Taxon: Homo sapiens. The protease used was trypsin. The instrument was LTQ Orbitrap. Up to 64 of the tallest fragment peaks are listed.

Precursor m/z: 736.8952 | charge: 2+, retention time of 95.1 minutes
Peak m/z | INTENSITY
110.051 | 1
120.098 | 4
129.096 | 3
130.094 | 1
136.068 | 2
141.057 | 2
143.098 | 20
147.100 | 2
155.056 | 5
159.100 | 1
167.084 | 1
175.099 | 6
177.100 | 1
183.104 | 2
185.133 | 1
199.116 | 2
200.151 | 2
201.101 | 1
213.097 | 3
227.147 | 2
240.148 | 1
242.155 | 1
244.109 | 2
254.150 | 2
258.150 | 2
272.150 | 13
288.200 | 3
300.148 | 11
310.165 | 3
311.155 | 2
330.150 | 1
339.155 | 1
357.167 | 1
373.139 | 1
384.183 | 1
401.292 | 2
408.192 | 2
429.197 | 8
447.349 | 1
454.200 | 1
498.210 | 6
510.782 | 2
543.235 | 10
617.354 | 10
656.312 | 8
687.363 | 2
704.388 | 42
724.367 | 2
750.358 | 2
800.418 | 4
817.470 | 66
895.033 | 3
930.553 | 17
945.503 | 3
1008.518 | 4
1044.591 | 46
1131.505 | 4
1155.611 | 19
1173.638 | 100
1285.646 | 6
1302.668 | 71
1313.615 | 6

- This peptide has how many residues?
  12 residues long.

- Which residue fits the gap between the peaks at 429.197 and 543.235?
  They sit 114.038 apart, and that matches asparagine (N) (residue mass 114.043).

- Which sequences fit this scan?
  {"[+57.0215]-IEENILSSELLR": "85%"}

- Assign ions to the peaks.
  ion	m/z
y2	288.200
y5	617.354
y6	704.388
y7	817.470
y8	930.553
y9	1044.591
y10	1173.638
y11	1302.668
b2	300.148
b3	429.197
b4	543.235
b5	656.312
y6-17	687.363
y10-18	1155.611
y11-17	1285.646

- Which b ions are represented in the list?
  b2, b3, b4 and b5.